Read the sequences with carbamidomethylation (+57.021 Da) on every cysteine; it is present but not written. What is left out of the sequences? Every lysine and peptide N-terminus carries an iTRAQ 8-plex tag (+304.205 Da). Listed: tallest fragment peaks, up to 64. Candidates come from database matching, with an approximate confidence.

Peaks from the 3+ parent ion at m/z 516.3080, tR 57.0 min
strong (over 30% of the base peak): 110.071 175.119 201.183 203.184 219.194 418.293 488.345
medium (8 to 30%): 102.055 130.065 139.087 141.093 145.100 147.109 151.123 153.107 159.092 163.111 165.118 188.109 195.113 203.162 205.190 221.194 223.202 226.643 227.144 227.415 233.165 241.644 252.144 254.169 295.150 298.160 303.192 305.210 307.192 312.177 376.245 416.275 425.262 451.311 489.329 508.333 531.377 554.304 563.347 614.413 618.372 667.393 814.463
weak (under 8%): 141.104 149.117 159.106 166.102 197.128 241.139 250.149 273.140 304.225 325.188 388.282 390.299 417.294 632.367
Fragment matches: y1+ 175.119, y2+ 312.177, y3+ 425.262, y4+ 554.304, y5+ 667.393, y6+ 814.463, b1+ 418.293, b2+ 531.377, y2-NH3+ 295.150, y5-H2O++ 325.188, b3-H2O+ 614.413, a1+ 390.299, immonium E 102.055, immonium H 110.071
Best match: LITTFLELHR - 90%
Modified residues: only the fixed ones | Elemental formula: C65[13C]7H119N18[15N]O18 | Calculated mass: 1545.9186 Da | Mass error: -10.6 ppm | Share of listed intensity explained: 30% | Backbone bonds with an ion: 8 of 9 | Observed mass: 1545.902 Da

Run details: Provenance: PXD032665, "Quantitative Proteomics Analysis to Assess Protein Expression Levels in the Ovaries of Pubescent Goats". Sample species: Capra hircus. Recorded for this sample: strain: Anhui white goat; material: ovary; itraq mix: prepubertal and pubertal ovaries. The proteins had been digested by trypsin. For these measurements the instrument was Q Exactive HF.